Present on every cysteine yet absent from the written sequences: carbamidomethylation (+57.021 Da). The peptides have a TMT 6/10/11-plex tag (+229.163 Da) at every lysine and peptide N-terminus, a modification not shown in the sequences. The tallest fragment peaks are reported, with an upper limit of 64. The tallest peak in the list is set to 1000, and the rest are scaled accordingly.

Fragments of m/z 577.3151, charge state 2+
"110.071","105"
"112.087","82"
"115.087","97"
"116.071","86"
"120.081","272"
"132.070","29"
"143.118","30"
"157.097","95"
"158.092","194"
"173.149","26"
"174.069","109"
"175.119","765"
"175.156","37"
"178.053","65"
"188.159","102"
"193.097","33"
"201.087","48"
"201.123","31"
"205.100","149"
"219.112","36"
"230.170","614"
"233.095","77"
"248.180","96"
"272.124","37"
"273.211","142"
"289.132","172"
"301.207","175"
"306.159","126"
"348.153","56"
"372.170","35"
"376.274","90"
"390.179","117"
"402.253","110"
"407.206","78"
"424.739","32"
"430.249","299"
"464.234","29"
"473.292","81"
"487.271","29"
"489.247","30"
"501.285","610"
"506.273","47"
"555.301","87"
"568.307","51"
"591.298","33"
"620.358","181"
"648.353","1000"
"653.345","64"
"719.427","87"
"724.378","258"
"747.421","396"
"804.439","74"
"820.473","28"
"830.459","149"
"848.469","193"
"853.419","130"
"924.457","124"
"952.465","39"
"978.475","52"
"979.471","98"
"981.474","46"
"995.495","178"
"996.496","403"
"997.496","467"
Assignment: AEAFVTMR
Probability correct: 0.99
Mods: only the fixed ones
Formula: C48[13C]4H85N12[15N]O14S
Mass error: -0.7 ppm
Explained intensity: 71%
Bond coverage: 7 of 7
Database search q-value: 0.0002
Neutral mass: 1152.616 Da
Order taken from the database: none
Peak labels:
| m/z | ion |
|---|---|
| 112.087 | immonium R-NH3 |
| 120.081 | immonium F |
| 158.092 | y1-NH3 |
| 175.119 | y1 |
| 201.087 | internal EA |
| 201.123 | internal VT |
| 205.100 | internal TM-CO |
| 219.112 | internal AF |
| 230.170 | intact tag |
| 233.095 | internal TM |
| 273.211 | a1 |
| 289.132 | y2-NH3 |
| 301.207 | b1 |
| 306.159 | y2 |
| 348.153 | internal EAF |
| 390.179 | y3-NH3 |
| 402.253 | a2 |
| 407.206 | y3 |
| 430.249 | b2 |
| 473.292 | a3 |
| 489.247 | y4-NH3 |
| 501.285 | b3 |
| 506.273 | y4 |
| 568.307 | prec-H2O++ |
| 620.358 | a4 |
| 648.353 | b4 |
| 653.345 | y5 |
| 719.427 | a5 |
| 724.378 | y6 |
| 747.421 | b5 |
| 820.473 | a6 |
| 830.459 | b6-H2O |
| 848.469 | b6 |
| 853.419 | y7 |

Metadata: The digesting enzyme was trypsin.